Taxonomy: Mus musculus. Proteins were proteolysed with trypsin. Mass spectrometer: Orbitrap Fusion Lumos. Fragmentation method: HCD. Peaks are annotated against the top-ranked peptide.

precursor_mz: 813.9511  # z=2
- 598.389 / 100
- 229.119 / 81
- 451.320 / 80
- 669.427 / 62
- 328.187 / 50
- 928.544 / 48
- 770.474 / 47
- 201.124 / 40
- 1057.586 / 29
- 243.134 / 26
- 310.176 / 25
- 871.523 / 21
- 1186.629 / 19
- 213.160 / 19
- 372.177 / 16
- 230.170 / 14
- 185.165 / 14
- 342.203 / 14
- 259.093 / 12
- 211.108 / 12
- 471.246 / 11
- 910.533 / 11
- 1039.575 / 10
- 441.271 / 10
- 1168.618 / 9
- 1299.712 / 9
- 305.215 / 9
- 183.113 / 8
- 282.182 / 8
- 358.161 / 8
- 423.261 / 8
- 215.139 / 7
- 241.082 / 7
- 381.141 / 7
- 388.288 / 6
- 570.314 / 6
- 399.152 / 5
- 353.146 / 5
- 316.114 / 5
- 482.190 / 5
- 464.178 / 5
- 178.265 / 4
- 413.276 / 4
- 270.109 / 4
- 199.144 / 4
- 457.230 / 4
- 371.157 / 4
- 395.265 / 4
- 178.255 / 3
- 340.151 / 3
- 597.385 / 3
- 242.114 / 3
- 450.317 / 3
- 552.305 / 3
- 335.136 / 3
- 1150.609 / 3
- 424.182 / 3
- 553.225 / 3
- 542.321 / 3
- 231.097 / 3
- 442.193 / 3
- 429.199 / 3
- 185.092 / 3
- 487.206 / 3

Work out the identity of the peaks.
| m/z | ion |
|---|---|
| 451.320 | y1 +K[+304.2071] |
| 598.389 | y2 +F |
| 669.427 | y3 +A |
| 770.474 | y4 +T |
| 871.523 | y5 +T |
| 928.544 | y6 +G |
| 1057.586 | y7 +E |
| 1186.629 | y8 +E |
| 1299.712 | y9 +L |
| 229.119 | b2 +EV |
| 328.187 | b3 +V |
| 441.271 | b4 +L |
| 570.314 | b5 +E |
| 910.533 | y6-H2O |
| 1039.575 | y7-H2O |
| 1168.618 | y8-H2O |
| 211.108 | b2-H2O |
| 310.176 | b3-H2O |
| 423.261 | b4-H2O |
| 552.305 | b5-H2O |
| 201.124 | a2 |
| 413.276 | a4 |
| 542.321 | a5 |
| 185.165 | int VL-CO |
| 199.144 | int VV |
| 213.160 | int VL |
| 215.139 | int LE-CO |
| 231.097 | int EE-CO |
| 241.082 | int EE-H2O |
| 243.134 | int LE |
| 259.093 | int EE |
| 316.114 | int EEG |
| 342.203 | int VLE |
| 372.177 | int LEE |
| 429.199 | int LEEG |
| 471.246 | int VLEE |
| 305.215 | tag ion |

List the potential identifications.
EVVLEEGTTAFK[+304.2071] 99%

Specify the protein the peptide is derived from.
Platelet glycoprotein 4 (Cd36, Q08857), residues 41 to 52.

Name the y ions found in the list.
y1, y2, y3, y4, y5, y6, y7, y8 and y9.